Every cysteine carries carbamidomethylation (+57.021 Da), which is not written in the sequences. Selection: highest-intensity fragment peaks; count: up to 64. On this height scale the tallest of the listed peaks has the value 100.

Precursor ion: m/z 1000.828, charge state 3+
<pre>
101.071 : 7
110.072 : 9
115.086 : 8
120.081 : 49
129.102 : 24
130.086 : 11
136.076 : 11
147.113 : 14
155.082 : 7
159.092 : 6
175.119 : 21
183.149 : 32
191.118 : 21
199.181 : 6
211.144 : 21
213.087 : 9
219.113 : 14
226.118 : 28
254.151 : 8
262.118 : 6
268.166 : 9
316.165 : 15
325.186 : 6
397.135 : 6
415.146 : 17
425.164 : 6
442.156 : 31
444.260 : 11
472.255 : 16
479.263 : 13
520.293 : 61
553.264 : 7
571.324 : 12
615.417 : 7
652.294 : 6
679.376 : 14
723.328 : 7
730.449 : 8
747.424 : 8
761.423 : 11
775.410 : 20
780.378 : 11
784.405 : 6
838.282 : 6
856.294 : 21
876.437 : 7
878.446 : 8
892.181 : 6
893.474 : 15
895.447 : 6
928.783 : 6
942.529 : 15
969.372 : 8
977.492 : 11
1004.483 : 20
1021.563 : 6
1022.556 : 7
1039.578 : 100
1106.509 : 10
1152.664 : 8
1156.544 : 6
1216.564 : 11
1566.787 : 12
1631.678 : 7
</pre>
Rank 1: AFPLGGFVGFPDNDPDSDIPPDDKNLLK, probability 90%
Mods: none
Formula: C137H202N32O44
Monoisotopic mass: 2999.4553 Da
Matched intensity: 63%
Bonds covered: 11 of 27
Precursor neutral mass: 2999.462 Da
Marked peaks:
  120.081 imm. F
  129.102 y1-H2O
  130.086 y1-NH3
  147.113 y1
  183.149 internal PL-CO
  191.118 a2
  211.144 internal PL
  213.087 internal PD
  219.113 b2
  262.118 internal GGF
  268.166 internal PLG
  316.165 b3
  325.186 internal PLGG
  415.146 internal DPDS
  425.164 internal PPDD
  442.156 internal PDND
  472.255 internal PLGGF
  520.293 y9++
  553.264 internal PPDDK
  571.324 internal PLGGFV
  615.417 y5
  730.449 y6
  942.529 y8
  1004.483 y18++
  1021.563 y9-H2O
  1022.556 y9-NH3
  1039.578 y9
  1106.509 y20++
  1152.664 y10
  1566.787 y14

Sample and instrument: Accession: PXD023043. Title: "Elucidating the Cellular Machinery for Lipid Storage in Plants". Source organism: Nicotiana benthamiana. The study searches for proteins that interact with lipid droplet biogenesis factors in plants. GFP-tagged Arabidopsis LDIP and SEIPIN1 (with or without co-expressed LEC2) or free GFP were transiently expressed in Nicotiana benthamiana leaves and captured on GFP-Trap beads, and co-purified proteins were identified by mass spectrometry. Sample conditions: material: leaf GFP affinity capture eluate; extract: GFP-Trap pull-down, in-gel trypsin digest. The sample was digested using trypsin. Acquisition was done on Q Exactive.